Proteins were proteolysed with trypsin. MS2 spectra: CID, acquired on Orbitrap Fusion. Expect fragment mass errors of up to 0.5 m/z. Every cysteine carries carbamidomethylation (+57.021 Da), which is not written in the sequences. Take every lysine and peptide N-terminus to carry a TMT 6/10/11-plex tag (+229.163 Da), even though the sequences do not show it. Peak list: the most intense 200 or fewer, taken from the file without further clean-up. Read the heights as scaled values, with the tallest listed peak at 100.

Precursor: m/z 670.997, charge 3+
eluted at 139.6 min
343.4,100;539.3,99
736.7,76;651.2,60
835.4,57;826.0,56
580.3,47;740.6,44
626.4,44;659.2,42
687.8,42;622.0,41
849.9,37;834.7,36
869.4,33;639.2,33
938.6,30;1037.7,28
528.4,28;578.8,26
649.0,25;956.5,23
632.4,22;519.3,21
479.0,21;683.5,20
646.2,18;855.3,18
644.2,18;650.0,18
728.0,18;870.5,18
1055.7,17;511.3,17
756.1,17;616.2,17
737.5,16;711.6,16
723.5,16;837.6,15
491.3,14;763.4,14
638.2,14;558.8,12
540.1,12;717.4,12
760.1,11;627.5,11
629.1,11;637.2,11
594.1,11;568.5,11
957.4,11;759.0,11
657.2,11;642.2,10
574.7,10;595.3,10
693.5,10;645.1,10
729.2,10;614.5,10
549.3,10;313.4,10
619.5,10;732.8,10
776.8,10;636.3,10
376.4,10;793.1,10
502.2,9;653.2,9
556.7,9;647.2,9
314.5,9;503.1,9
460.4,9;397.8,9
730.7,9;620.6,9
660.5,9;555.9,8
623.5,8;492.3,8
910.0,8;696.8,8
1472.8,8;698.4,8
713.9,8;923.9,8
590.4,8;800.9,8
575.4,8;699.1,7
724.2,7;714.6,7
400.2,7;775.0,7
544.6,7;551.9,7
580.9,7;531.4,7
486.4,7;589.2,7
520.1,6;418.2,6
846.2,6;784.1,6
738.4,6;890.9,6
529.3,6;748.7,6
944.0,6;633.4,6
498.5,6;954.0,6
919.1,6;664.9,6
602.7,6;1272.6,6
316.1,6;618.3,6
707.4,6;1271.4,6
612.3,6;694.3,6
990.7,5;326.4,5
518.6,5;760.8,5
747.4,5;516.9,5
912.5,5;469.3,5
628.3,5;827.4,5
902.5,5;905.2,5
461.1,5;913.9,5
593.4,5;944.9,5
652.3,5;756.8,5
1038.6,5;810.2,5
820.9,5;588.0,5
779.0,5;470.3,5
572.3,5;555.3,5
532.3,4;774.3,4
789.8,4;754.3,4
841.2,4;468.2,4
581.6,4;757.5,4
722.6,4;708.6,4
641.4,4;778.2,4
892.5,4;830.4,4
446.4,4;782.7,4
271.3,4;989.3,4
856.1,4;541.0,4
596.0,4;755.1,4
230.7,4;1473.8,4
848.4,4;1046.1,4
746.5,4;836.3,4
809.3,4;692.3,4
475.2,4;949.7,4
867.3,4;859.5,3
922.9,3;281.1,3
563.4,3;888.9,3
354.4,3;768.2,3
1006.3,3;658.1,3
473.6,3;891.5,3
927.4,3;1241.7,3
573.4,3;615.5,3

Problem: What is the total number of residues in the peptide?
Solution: Number of residues: 17.

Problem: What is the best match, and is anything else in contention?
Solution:
#1 S(+79.97)MEVLSVTDGGSPVPAR	95%

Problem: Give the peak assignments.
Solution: 343.4 = y3 +PAR, 539.3 = y5 +PV, 626.4 = y6 +S, 683.5 = y7 +G, 740.6 = y8 +G, 657.2 = b3 +S(+79.97)ME, 869.4 = b5 +VL, 578.8 = b8(2+) +SVT, 636.3 = b9(2+) +D, 693.5 = b11(2+) +GG, 1472.8 = b12 +S, 835.4 = b14(2+) +PV, 639.2 = b3-H2O, 644.2 = b11-H3PO4(2+), 687.8 = b12-H3PO4(2+), 728.0 = b12-H2O(2+), 826.0 = b14-H2O(2+), 910.0 = b16-H2O(2+), 736.7 = b12(2+) or b13-H3PO4(2+), 956.5 = b6 or y10, 1055.7 = y11 or b7, 627.5 = y6 M+1, 658.1 = b3 M+1, 870.5 = b5 M+1, 1473.8 = b12 M+1

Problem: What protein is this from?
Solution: Serine/threonine-protein kinase BRSK2 (Brsk2, Q69Z98), residues 383 to 399.

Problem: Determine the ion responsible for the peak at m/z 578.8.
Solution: Ion: b8(2+). m/z: 578.8. Corresponds to the first 8 residues (SMEVLSVT), charge 2+.

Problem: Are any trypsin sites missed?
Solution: None were missed.